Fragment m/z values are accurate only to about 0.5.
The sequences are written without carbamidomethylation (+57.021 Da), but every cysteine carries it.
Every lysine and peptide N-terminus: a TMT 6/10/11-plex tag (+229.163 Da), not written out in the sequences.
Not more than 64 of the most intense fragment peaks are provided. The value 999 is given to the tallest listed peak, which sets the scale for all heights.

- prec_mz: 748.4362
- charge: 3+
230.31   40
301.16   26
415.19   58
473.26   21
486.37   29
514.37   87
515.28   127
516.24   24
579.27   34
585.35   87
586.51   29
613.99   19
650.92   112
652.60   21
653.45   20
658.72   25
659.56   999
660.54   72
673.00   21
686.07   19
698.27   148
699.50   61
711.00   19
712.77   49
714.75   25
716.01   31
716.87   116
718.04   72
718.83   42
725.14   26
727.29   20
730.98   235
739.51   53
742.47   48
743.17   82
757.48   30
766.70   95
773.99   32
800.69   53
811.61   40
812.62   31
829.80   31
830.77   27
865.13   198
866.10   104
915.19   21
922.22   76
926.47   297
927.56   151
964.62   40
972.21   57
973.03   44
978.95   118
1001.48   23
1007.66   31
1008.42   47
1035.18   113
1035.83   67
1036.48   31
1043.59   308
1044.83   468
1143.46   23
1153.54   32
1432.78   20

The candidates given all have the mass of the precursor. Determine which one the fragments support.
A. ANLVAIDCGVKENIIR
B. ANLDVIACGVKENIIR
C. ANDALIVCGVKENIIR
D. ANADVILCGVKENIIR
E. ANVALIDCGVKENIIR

The answer is ANVALIDCGVKENIIR, option E. In terms of matched b and y ions, the counts are 19 for A, 16 for B, 16 for C, 17 for D and 22 for E.

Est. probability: 99%
Fragment assignments: 301.16: b1; 415.19: b2; 486.37: a3; 514.37: b3; 515.28: y4; 516.24: y4 13C; 579.27: y8++; 585.35: b4; 586.51: b4 13C; 659.56: y9++; 698.27: b5; 716.87: y10++; 811.61: b6; 865.13: b12++; 915.19: y14++; 926.47: b7; 927.56: b7 13C; 972.21: y15++; 978.95: b14++; 1001.48: y6; 1035.18: b15++; 1143.46: b9; 1432.78: y10